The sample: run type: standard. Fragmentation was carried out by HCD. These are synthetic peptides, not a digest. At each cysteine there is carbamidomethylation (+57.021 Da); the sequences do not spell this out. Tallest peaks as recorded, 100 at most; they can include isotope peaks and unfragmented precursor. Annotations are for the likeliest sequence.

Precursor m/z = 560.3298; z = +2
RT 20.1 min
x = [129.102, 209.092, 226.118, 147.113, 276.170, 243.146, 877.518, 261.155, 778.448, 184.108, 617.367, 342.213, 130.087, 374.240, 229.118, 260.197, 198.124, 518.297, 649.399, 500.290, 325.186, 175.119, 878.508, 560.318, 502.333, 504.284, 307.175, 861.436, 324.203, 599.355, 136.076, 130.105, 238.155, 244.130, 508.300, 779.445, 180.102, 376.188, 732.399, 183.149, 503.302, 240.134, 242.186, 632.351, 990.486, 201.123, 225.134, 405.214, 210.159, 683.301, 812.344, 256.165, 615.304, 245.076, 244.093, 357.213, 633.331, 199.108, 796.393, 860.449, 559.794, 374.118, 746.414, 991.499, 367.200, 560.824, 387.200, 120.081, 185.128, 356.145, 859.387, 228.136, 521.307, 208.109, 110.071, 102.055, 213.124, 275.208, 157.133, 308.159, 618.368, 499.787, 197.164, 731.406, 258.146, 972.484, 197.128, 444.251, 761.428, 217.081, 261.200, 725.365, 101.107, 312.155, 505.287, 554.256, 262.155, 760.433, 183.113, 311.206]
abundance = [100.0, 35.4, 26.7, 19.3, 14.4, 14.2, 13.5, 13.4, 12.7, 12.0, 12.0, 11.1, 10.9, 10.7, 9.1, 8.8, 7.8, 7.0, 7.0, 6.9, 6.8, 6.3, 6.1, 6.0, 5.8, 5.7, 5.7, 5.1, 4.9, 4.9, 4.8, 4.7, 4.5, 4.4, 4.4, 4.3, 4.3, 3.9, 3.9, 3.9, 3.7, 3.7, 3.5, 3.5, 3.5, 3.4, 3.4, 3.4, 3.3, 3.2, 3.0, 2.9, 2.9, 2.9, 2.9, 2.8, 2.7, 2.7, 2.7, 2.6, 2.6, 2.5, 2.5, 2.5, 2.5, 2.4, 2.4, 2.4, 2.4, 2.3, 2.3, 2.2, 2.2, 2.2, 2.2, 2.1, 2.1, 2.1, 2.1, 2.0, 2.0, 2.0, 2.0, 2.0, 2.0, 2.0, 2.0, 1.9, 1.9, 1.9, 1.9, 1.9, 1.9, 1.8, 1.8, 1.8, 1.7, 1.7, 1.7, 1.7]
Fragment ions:
y1+ 147.11
y2+ 261.16
y3+ 374.24
y4+ 502.33
y5+ 649.40
y6+ 778.45
y7+ 877.52
y8++ 503.30
b2+ 243.15
b3+ 342.21
b6+ 746.41
y1-H2O+ 129.10
y1-NH3+ 130.09
y2-NH3+ 244.13
y3-NH3+ 357.21
y6-H2O+ 760.43
y6-NH3+ 761.43
b2-H2O+ 225.13
b2-NH3+ 226.12
b3-H2O+ 324.20
b3-NH3+ 325.19
internal VEF 376.19
internal EFK-H2O 387.20
internal EFK 405.21
internal KVEF 504.28
internal EFKL 518.30
imm K 101.11
imm E 102.06
imm F 120.08
y1-H2O+ 13C 130.11
internal KVEF 13C 505.29
y6+ 13C 779.45
Candidate peptides:
- NKVEFKLNK 99%
Formula: C51H86N14O14; Cleavages seen: 8 of 8; Measured neutral mass: 1118.645 Da; Order taken from the database: none